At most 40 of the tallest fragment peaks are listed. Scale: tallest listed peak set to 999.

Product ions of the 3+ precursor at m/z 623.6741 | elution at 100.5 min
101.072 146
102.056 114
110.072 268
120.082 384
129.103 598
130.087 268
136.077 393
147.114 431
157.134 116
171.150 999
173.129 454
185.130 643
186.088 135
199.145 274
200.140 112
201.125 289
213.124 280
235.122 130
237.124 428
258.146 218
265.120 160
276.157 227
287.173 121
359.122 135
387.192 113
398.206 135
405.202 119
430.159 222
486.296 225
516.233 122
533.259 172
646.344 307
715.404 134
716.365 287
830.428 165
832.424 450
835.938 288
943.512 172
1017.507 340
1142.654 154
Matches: {"VVDENAVAKIDAASPLEK": 0.90}
Modified residues: none
Calculated mass: 1867.9891 Da
Measured neutral mass: 1868.000 Da
Order taken from the database: D3-V7, A8-K9, A12-S14, P15-L16
Fragment assignments:
101.072 146 ?
102.056 114 immonium E
110.072 268 ?
120.082 384 ?
129.103 598 y1-H2O
130.087 268 y1-NH3
136.077 393 ?
147.114 431 y1
157.134 116 ?
171.150 999 a2
173.129 454 ?
185.130 643 ?
186.088 135 ?
199.145 274 b2
200.140 112 ?
201.125 289 ?
213.124 280 ?
235.122 130 ?
237.124 428 ?
258.146 218 y2-H2O
265.120 160 ?
276.157 227 y2
287.173 121 ?
359.122 135 internal-DEN
387.192 113 ?
398.206 135 ?
405.202 119 ?
430.159 222 internal-DENA
486.296 225 y4
516.233 122 ?
533.259 172 ?
646.344 307 ?
715.404 134 y7
716.365 287 ?
830.428 165 y8
832.424 450 ?
835.938 288 y16++
943.512 172 y9
1017.507 340 ?
1142.654 154 y11

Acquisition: The analysed material came from Homo sapiens. Recorded for this sample: method: Q Exactive, LC-MS/MS. Method used for fragmentation: HCD.